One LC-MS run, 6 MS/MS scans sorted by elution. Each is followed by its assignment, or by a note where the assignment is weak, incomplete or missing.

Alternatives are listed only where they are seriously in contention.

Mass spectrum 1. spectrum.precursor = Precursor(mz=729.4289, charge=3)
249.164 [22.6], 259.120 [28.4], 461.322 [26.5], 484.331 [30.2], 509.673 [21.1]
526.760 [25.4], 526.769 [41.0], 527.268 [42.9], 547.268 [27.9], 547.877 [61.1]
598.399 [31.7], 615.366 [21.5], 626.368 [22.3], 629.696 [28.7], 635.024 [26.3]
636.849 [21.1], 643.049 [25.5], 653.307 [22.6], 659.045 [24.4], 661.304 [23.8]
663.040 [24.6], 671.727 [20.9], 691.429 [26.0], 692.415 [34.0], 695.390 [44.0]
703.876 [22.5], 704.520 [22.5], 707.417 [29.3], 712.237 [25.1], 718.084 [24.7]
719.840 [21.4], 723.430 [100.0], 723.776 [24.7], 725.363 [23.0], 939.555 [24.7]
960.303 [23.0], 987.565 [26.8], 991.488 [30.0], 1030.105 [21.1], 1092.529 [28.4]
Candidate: LVAQKKLGKKTGEGFYKYK (0.60)
Peak identities:
b10++ 547.877
b11++ 598.399
b13++ 691.429
parent-H2O+++ 723.430
y17++ 987.565
y8 991.488
y9 1092.529

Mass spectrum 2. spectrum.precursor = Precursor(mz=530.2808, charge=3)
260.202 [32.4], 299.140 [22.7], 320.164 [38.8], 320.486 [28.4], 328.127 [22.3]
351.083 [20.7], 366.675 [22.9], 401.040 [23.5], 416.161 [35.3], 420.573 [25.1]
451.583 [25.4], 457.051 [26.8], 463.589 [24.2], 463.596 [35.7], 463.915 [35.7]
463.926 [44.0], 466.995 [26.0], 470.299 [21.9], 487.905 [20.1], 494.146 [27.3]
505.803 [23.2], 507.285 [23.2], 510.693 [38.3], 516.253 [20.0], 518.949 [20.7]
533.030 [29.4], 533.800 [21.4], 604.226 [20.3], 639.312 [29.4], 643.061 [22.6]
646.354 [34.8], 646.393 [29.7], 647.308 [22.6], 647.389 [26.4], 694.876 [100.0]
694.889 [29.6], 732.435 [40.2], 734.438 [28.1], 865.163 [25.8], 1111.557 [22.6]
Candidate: EAPGRSSTASGTQVLK (0.90)
Peak identities:
y2 260.202
y14+++ 463.589
y4-NH3 470.299
y13++ 646.354
y14++ 694.876
y7 732.435

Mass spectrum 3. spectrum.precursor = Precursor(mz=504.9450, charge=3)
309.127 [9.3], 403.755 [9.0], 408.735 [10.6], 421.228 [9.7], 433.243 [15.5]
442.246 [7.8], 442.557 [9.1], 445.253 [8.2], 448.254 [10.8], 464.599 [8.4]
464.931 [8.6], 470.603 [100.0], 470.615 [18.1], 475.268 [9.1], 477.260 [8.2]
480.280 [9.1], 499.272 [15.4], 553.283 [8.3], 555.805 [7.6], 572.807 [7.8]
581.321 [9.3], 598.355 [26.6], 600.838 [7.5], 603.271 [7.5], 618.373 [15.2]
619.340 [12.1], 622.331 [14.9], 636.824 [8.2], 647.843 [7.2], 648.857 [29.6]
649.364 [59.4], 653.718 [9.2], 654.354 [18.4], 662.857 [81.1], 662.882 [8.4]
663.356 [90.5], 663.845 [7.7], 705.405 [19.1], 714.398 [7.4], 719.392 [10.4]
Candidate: SQKFTDKRIGYLG (0.90)
Peak identities:
y7++ 403.755
y11+++ 433.243
parent-NH3+++ 499.272
b10-NH3++ 572.807
b10++ 581.321
y11++ 649.364
b11++ 662.857
b11++ M+1 663.356
b12++ 719.392

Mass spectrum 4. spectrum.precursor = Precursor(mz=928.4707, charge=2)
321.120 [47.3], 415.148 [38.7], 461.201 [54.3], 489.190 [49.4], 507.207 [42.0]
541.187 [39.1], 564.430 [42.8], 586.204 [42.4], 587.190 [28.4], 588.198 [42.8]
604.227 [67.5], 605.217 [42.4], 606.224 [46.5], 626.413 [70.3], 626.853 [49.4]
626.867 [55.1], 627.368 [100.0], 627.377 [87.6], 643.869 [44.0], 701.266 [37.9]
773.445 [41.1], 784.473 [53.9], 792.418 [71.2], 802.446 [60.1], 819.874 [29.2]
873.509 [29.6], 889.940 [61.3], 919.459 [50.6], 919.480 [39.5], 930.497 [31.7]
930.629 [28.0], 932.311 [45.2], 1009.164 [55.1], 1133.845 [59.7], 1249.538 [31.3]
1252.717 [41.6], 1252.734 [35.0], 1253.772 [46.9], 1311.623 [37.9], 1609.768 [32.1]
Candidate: ASNSEDPPSVVEVRKLE (0.90)
Peak identities:
a5 461.201
b5 489.190
b6-H2O 586.204
b6-NH3 587.190
b6 604.227
y11++ 626.867
y5-NH3 627.377
b7 701.266
y6 773.445
y14++ 792.418
parent-H2O++ 919.459
y11 1252.734
b13 1311.623

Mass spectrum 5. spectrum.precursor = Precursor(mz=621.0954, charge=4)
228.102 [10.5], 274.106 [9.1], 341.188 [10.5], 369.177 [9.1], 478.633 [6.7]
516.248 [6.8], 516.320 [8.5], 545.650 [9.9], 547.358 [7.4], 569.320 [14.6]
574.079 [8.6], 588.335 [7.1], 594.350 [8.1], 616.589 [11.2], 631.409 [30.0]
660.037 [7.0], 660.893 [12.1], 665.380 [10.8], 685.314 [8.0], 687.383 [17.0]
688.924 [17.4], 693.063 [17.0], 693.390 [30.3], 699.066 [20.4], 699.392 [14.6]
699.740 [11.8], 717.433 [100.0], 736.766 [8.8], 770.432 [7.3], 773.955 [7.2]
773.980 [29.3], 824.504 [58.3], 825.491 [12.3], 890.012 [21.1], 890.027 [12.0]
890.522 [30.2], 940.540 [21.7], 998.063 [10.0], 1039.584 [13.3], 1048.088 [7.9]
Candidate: GDTITNTMTLGDIVYKRVSKRI (0.99)
Peak identities:
b3 274.106
b4-H2O 369.177
y12+++ 478.633
y13+++ 516.320
parent-H2O++++ 616.589
y10++ 631.409
y17+++ 665.380
b7-H2O 685.314
y11++ 688.924
y18+++ 699.066
y12++ 717.433
y19+++ 736.766
y20+++ 770.432
y13++ 773.980
y14++ 824.504
y15++ 890.012
y16++ 940.540
y18-NH3++ 1039.584
y18++ 1048.088

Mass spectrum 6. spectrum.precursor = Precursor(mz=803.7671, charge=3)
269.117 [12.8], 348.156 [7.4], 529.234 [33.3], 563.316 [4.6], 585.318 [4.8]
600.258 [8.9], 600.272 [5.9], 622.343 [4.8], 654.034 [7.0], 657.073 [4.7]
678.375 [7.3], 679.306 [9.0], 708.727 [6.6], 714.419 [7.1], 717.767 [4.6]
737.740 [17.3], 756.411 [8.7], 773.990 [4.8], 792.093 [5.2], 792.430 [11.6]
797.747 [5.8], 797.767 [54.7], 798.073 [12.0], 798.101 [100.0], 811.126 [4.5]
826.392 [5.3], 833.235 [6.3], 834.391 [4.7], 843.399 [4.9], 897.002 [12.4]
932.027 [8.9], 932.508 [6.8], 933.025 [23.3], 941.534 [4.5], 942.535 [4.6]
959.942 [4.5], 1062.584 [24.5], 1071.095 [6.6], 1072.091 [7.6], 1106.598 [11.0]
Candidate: QPDAGNIFKITGLGVKGIAPYSY (0.90)
Peak identities:
y2 269.117
internal PYS 348.156
y4 529.234
y5 600.272
b13++ 678.375
b7-NH3 679.306
b15++ 756.411
parent-H2O+++ 797.767
parent-NH3+++ 798.101
b8-NH3 826.392
b8 843.399
b18-NH3++ 897.002
b19-H2O++ 932.027
b19-NH3++ 932.508
b21-NH3++ 1062.584
b21++ 1071.095

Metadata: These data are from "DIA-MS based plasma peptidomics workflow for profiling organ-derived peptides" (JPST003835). Biological source: Mus musculus. The sample: material: liver; extract: endogenous peptide extract. No protease digestion was performed before the peptides were measured. The instrument in this experiment was timsTOF HT.